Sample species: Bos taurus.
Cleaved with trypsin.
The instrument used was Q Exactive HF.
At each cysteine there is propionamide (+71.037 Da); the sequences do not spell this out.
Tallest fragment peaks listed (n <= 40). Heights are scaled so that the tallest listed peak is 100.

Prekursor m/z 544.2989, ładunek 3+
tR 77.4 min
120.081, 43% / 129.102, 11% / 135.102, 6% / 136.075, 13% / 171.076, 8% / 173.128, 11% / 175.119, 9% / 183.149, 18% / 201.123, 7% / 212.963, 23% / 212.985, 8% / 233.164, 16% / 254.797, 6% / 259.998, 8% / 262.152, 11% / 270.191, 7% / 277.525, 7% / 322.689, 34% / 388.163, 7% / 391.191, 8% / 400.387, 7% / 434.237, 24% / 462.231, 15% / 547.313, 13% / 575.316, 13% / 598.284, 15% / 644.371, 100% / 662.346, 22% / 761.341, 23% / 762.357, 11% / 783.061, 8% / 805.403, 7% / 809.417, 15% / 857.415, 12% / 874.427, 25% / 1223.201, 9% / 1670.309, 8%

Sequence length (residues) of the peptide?
Length: 15 residues.

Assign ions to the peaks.
175.119 = y1; 434.237 = y4; 547.313 = y5; 644.371 = y6; 322.689 = y6++; 598.284 = b6; 761.341 = b7; 874.427 = b8; 857.415 = b8-NH3; 136.075 = Y immonium

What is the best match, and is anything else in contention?
DPNTGLYLLPLTSAR
Chance of being right: 99%
Likely co-fragmented peptide: QYVYGVLFSLAESR [z=3] - 262.152 = y2; 391.191 = y3; 462.231 = y4; 575.316 = y5; 662.346 = y6; 809.417 = y7